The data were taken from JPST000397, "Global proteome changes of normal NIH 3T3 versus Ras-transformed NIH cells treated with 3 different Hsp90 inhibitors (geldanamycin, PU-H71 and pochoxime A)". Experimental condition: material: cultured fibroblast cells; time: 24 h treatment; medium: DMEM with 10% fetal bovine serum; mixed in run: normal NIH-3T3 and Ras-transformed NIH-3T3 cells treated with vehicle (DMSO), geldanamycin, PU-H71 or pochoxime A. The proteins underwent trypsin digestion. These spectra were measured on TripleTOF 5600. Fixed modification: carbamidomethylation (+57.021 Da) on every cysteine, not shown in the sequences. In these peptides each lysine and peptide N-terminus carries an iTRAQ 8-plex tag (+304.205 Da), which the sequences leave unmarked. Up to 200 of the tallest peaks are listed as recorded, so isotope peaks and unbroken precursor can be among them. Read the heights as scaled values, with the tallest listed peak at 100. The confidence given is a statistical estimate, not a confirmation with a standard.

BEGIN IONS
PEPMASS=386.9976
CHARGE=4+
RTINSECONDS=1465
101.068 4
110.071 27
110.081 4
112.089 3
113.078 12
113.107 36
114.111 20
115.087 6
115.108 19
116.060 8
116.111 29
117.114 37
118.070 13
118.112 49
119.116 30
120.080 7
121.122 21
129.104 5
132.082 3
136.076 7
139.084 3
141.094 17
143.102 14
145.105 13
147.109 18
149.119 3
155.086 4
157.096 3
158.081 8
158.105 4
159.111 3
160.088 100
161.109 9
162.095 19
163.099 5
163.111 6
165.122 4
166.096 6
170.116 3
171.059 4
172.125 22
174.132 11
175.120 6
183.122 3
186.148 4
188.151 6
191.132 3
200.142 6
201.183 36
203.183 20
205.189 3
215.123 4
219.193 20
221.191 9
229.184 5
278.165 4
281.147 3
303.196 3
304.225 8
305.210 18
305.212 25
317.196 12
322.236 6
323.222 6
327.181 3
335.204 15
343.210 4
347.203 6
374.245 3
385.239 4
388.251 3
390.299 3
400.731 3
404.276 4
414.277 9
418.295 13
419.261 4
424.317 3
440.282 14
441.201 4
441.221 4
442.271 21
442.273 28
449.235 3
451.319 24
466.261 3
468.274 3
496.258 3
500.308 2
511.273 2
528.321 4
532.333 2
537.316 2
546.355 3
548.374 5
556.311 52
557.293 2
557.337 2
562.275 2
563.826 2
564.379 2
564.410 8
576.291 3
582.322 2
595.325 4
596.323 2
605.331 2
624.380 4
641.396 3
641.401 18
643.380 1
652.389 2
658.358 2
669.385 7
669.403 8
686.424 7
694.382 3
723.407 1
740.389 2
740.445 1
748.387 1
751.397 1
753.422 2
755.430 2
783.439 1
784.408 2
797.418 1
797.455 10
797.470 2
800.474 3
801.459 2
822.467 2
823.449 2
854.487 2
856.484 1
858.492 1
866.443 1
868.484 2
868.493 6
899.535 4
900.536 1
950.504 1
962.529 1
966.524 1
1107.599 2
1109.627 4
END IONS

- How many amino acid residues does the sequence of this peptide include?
  Residues: 8.

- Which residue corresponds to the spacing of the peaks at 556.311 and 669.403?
  Gap: 113.092 | Match: leucine or isoleucine (L/I) | Residue mass: 113.084

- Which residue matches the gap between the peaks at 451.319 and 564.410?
  The residue mass of leucine or isoleucine (L/I) is 113.084, which matches the gap of 113.091.

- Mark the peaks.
  451.319 y1 +K, 564.410 y2 +L, 442.271 b1 +H, 556.311 b2 +N, 669.403 b3 +I, 335.204 b3^2+, 797.455 b4 +Q, 868.493 b5 +A, 414.277 a1, 528.321 a2, 641.401 a3, 110.071 imm H, 305.212 cleaved tag, 113.107 reporter ion, 114.111 reporter ion, 115.108 reporter ion, 116.111 reporter ion, 117.114 reporter ion, 118.112 reporter ion, 119.116 reporter ion, 121.122 reporter ion

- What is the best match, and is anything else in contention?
  HNIQALLK
Posterior probability: 0.99
Next best: n/a

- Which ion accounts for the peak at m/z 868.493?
  m/z 868.493 is b5: the first 5 residues (HNIQA), charge 1+.